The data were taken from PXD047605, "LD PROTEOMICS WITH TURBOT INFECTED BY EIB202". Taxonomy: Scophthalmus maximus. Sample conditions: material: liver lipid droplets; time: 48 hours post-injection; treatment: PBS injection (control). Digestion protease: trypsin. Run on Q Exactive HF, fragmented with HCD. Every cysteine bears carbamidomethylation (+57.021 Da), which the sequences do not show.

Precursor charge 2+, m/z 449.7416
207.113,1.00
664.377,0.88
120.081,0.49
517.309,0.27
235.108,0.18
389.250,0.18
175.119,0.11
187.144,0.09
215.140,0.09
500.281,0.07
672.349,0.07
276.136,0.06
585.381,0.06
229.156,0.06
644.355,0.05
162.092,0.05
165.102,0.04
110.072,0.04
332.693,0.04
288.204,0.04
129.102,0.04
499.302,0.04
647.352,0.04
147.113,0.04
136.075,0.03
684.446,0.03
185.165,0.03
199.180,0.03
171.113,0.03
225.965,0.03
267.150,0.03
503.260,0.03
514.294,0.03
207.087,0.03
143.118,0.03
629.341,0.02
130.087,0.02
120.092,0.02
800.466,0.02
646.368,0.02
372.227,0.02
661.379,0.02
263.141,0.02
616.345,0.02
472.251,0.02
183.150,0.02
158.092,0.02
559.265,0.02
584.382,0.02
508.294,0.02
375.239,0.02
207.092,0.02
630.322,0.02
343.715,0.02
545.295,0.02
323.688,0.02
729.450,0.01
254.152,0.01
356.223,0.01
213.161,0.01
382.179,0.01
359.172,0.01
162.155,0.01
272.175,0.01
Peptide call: SFFQTLR 99%
Theoretical neutral mass: 897.4709 Da
Matched intensity: 76%
Cleavages seen: 5 of 6
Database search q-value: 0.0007
Precursor neutral mass: 897.469 Da
Residues whose order the peaks leave open: S1-F2
Peak assignments: 120.081 (F immonium); 158.092 (y1-17); 175.119 (y1); 187.144 (internal TL-28); 207.113 (a2); 215.140 (internal TL); 235.108 (b2); 276.136 (internal FQ); 288.204 (y2); 323.688 (y5-18^2); 332.693 (y5^2); 372.227 (y3-17); 382.179 (b3); 389.250 (y3); 499.302 (y4-18); 500.281 (y4-17); 517.309 (y4); 646.368 (y5-18); 647.352 (y5-17); 664.377 (y5)